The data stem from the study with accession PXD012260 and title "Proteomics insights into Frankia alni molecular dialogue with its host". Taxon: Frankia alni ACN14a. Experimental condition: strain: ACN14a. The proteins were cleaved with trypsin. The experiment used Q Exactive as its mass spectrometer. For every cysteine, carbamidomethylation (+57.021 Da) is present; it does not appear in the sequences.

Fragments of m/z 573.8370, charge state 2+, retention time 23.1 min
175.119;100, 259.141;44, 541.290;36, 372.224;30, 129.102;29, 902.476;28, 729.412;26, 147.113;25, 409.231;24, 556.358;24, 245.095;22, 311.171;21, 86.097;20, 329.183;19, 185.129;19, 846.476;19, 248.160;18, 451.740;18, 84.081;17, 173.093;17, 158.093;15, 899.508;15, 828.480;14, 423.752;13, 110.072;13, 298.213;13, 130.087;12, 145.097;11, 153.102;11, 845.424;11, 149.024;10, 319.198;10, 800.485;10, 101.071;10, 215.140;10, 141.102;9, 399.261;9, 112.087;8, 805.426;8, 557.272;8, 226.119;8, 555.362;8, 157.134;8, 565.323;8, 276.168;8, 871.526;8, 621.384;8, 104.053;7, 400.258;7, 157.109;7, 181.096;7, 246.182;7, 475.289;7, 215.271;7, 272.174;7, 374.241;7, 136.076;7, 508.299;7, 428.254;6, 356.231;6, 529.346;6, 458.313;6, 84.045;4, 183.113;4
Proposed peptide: RIIASGMVATK
Reliability: 0.90
Modified residues: none | Formula: C49H91N15O14S | Precursor mass error: +0.3 ppm | Matched intensity: 24% | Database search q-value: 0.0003 | Protein match: Formyl-CoA transferase (FRAAL0382, Q0RTP0) | Species: Frankia alni | Precursor neutral mass: 1145.659 Da
Labelled peaks: 84.081 -> Imm-K-NH3; 86.097 -> Imm-L/I; 104.053 -> Imm-M; 112.087 -> Imm-R-NH3; 129.102 -> y1-H2O; 130.087 -> y1-NH3; 147.113 -> y1; 248.160 -> y2; 319.198 -> y3; 400.258 -> y4-H2O; 565.323 -> precursor-NH3^2+; 729.412 -> b7; 800.485 -> a8; 828.480 -> b8; 899.508 -> b9